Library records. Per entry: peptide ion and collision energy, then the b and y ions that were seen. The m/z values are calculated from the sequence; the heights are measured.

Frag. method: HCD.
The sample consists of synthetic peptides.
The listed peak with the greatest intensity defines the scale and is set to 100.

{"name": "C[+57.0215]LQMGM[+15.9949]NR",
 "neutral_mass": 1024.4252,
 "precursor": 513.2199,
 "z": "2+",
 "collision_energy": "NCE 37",
 "msms": [[175.119, 70, "y1"], [274.122, 100, "b2"], [289.162, 23, "y2"], [402.181, 53, "b3"], [493.219, 82, "y4"], [624.259, 73, "y5"], [737.278, 14, "b6"], [752.318, 62, "y6"], [865.402, 8, "y7"]]}

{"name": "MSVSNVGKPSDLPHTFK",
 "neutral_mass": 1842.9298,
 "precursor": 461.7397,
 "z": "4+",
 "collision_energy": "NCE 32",
 "msms": [[147.113, 33, "y1"], [219.080, 23, "b2"], [266.648, 3, "y4^2"], [294.181, 13, "y2"], [315.174, 28, "y5^2"], [347.850, 6, "y9^3"], [371.716, 8, "y6^2"], [395.229, 18, "y3"], [429.229, 3, "y7^2"], [472.745, 3, "y8^2"], [509.604, 10, "y14^3"], [521.272, 65, "y9^2"], [532.288, 18, "y4"], [542.626, 3, "y15^3"], [585.319, 14, "y10^2"], [608.306, 4, "b12^2"], [613.830, 27, "y11^2"], [629.341, 68, "y5"], [663.364, 22, "y12^2"], [720.386, 21, "y13^2"], [742.425, 20, "y6"], [763.902, 100, "y14^2"], [813.436, 3, "y15^2"], [857.452, 9, "y7"], [944.484, 14, "y8"], [1041.536, 99, "y9"], [1226.653, 8, "y11"]]}

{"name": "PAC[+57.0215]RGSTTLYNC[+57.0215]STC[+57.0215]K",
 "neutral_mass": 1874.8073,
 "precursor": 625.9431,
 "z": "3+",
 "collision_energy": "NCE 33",
 "msms": [[147.113, 11, "y1"], [169.097, 11, "b2"], [307.143, 34, "y2"], [315.145, 7, "b6^2"], [328.131, 4, "y5^2"], [329.128, 2, "b3"], [365.669, 11, "b7^2"], [408.191, 26, "y3"], [416.193, 50, "b8^2"], [466.684, 9, "y7^2"], [472.735, 19, "b9^2"], [485.229, 6, "b4"], [495.223, 33, "y4"], [554.266, 7, "b10^2"], [611.288, 8, "b11^2"], [629.282, 9, "b6"], [655.254, 51, "y5"], [691.303, 4, "b12^2"], [730.330, 20, "b7"], [769.297, 99, "y6"], [774.351, 3, "y13^2"], [831.378, 59, "b8"], [854.366, 17, "y14^2"], [889.885, 36, "y15^2"], [932.360, 100, "y7"], [944.462, 69, "b9"], [1045.444, 22, "y8"], [1107.525, 13, "b10"], [1146.492, 4, "y9"], [1221.568, 4, "b11"]]}

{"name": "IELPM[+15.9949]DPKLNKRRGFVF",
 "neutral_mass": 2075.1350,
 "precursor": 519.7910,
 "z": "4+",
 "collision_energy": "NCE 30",
 "msms": [[166.086, 4, "y1"], [243.134, 18, "b2"], [356.218, 1, "b3"], [454.610, 15, "y11^3"], [455.275, 3, "y7^2"], [492.953, 1, "y12^3"], [512.296, 1, "y8^2"], [541.964, 2, "y13^3"], [568.838, 2, "y9^2"], [574.315, 100, "y14^3"], [612.010, 37, "y15^3"], [632.885, 2, "y10^2"], [655.024, 6, "y16^3"], [681.412, 17, "y11^2"], [715.333, 1, "b6"], [738.925, 5, "y12^2"], [781.447, 1, "y6"], [812.443, 5, "y13^2"], [860.969, 15, "y14^2"]]}

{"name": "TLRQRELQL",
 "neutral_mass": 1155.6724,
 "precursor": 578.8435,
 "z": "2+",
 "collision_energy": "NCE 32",
 "msms": [[132.102, 27, "y1"], [215.139, 57, "b2"], [260.160, 53, "y2"], [328.204, 42, "b5^2"], [371.240, 53, "b3"], [392.725, 100, "b6^2"], [449.267, 95, "b7^2"], [471.778, 47, "y7^2"], [499.299, 86, "b4"], [513.296, 89, "b8^2"], [528.320, 19, "y8^2"], [658.388, 22, "y5"], [786.447, 87, "y6"]]}

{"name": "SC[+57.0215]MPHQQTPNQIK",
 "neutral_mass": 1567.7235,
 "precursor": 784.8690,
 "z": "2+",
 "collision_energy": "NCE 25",
 "msms": [[147.113, 10, "y1"], [248.070, 30, "b2"], [260.197, 6, "y2"], [547.291, 9, "y9^2"], [595.817, 100, "y10^2"], [599.351, 24, "y5"], [613.222, 8, "b5"], [655.274, 9, "b11^2"], [661.338, 26, "y11^2"], [700.399, 21, "y6"], [711.816, 9, "b12^2"], [828.457, 10, "y7"], [956.516, 9, "y8"], [970.387, 21, "b8"], [1190.628, 37, "y10"]]}

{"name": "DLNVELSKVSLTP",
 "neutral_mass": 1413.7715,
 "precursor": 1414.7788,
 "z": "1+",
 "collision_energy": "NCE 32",
 "msms": [[116.071, 3, "y1"], [229.118, 16, "b2"], [343.161, 95, "b3"], [442.230, 67, "b4"], [571.272, 100, "b5"], [644.398, 13, "y6"], [684.356, 59, "b6"], [731.430, 9, "y7"], [771.388, 44, "b7"], [844.514, 4, "y8"], [899.483, 13, "b8"], [998.552, 95, "b9"], [1085.584, 29, "b10"], [1198.668, 13, "b11"], [1299.715, 16, "b12"]]}

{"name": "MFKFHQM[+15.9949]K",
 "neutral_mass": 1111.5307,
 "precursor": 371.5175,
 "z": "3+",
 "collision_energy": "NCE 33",
 "msms": [[147.113, 65, "y1"], [279.116, 5, "b2"], [280.136, 14, "y4^2"], [294.148, 46, "y2"], [346.173, 3, "b5^2"], [353.671, 23, "y5^2"], [407.211, 3, "b3"], [410.202, 6, "b6^2"], [417.718, 52, "y6^2"], [422.207, 33, "y3"], [491.252, 30, "y7^2"], [554.280, 4, "b4"], [559.266, 76, "y4"], [691.338, 5, "b5"], [706.334, 100, "y5"], [819.397, 2, "b6"], [834.429, 11, "y6"]]}

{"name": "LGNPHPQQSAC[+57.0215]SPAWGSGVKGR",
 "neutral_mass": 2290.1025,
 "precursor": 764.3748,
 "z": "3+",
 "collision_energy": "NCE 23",
 "msms": [[423.733, 25, "y8^2"], [507.778, 80, "y10^2"], [519.267, 24, "b5"], [551.294, 20, "y11^2"], [595.772, 14, "b11^2"], [603.357, 11, "y6"], [631.309, 17, "y12^2"], [639.288, 25, "b12^2"], [660.379, 60, "y7"], [687.815, 13, "b13^2"], [710.344, 9, "y14^2"], [723.333, 36, "b14^2"], [816.373, 19, "b15^2"], [844.884, 12, "b16^2"], [846.458, 35, "y8"], [886.928, 100, "y17^2"], [917.495, 14, "y9"], [1003.984, 26, "y19^2"], [1014.548, 41, "y10"], [1030.506, 17, "b10"], [1101.580, 11, "y11"], [1190.537, 16, "b11"], [1261.611, 11, "y12"], [1277.569, 25, "b12"], [1445.659, 11, "b14"]]}

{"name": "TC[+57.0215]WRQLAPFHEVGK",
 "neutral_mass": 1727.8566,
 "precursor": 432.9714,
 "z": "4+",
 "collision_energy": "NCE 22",
 "msms": [[147.113, 2, "y1"], [204.134, 2, "y2"], [262.086, 13, "b2"], [271.813, 1, "y7^3"], [285.156, 4, "y5^2"], [302.637, 2, "b4^2"], [303.203, 2, "y3"], [358.690, 2, "y6^2"], [366.666, 3, "b5^2"], [407.216, 29, "y7^2"], [423.208, 3, "b6^2"], [427.907, 7, "y11^3"], [432.245, 16, "y4"], [433.213, 100, "b10^3"], [442.735, 9, "y8^2"], [458.727, 4, "b7^2"], [476.228, 2, "b11^3"], [489.933, 97, "y12^3"], [499.277, 3, "y9^2"], [507.253, 1, "b8^2"], [528.258, 1, "b13^3"], [543.277, 34, "y13^3"], [563.306, 1, "y10^2"], [569.304, 6, "y5"], [641.357, 1, "y11^2"], [649.317, 1, "b10^2"], [716.373, 2, "y6"], [732.325, 1, "b5"], [813.425, 12, "y7"], [814.412, 5, "y13^2"], [845.409, 1, "b6"], [884.462, 1, "y8"], [916.446, 1, "b7"]]}

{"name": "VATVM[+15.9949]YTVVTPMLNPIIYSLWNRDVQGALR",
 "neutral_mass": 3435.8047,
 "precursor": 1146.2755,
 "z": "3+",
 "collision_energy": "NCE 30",
 "msms": [[171.113, 5, "b2"], [175.119, 17, "y1"], [272.160, 15, "b3"], [643.389, 7, "y6"], [681.328, 10, "b6"], [881.444, 10, "b8"], [1178.633, 96, "y20^2"], [1229.157, 69, "y21^2"], [1278.691, 100, "y22^2"], [1328.226, 48, "y23^2"], [1378.749, 55, "y24^2"], [1460.281, 26, "y25^2"], [1533.799, 17, "y26^2"], [1583.333, 12, "y27^2"]]}

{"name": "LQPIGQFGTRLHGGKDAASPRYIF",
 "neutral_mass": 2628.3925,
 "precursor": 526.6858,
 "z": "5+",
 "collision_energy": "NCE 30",
 "msms": [[166.086, 46, "y1"], [242.150, 65, "b2"], [279.170, 2, "y2"], [339.203, 1, "b3"], [348.197, 4, "y5^2"], [391.713, 1, "y6^2"], [427.232, 1, "y7^2"], [452.287, 1, "b4"], [488.269, 3, "b14^3"], [509.308, 2, "b5"], [549.806, 16, "b10^2"], [584.311, 4, "y10^2"], [615.995, 15, "y17^3"], [616.667, 9, "b18^3"], [637.367, 1, "b6"], [641.333, 7, "y12^2"], [665.018, 20, "y18^3"], [695.388, 37, "y5"], [707.704, 5, "y19^3"], [709.862, 1, "y13^2"], [726.712, 100, "y20^3"], [764.406, 35, "y21^3"], [782.420, 23, "y6"], [784.417, 3, "b22^3"], [853.457, 14, "y7"], [853.460, 14, "b16^2"], [923.490, 4, "y17^2"], [924.494, 12, "y8"], [924.497, 12, "b18^2"], [997.024, 4, "y18^2"], [1039.521, 11, "y9"]]}

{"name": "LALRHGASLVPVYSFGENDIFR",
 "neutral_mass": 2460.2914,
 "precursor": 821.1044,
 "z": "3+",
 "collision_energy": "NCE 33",
 "msms": [[175.119, 12, "y1"], [185.128, 4, "b2"], [296.190, 2, "b5^2"], [322.187, 7, "y2"], [324.701, 3, "b6^2"], [360.219, 13, "b7^2"], [403.735, 90, "b8^2"], [435.271, 23, "y3"], [454.314, 6, "b4"], [460.277, 62, "b9^2"], [499.241, 3, "y8^2"], [509.811, 46, "b10^2"], [550.298, 3, "y4"], [558.338, 14, "b11^2"], [591.373, 3, "b5"], [607.872, 4, "b12^2"], [648.394, 2, "b6"], [664.341, 16, "y5"], [689.404, 2, "b13^2"], [719.431, 5, "b7"], [722.349, 12, "y12^2"], [793.384, 10, "y6"], [806.454, 19, "b15^2"], [806.463, 19, "b8"], [850.405, 52, "y7"], [919.547, 47, "b9"], [997.474, 35, "y8"], [1018.616, 100, "b10"], [1084.506, 53, "y9"], [1139.092, 4, "y20^2"], [1214.737, 6, "b12"], [1247.569, 63, "y10"], [1346.638, 12, "y11"], [1443.690, 75, "y12"]]}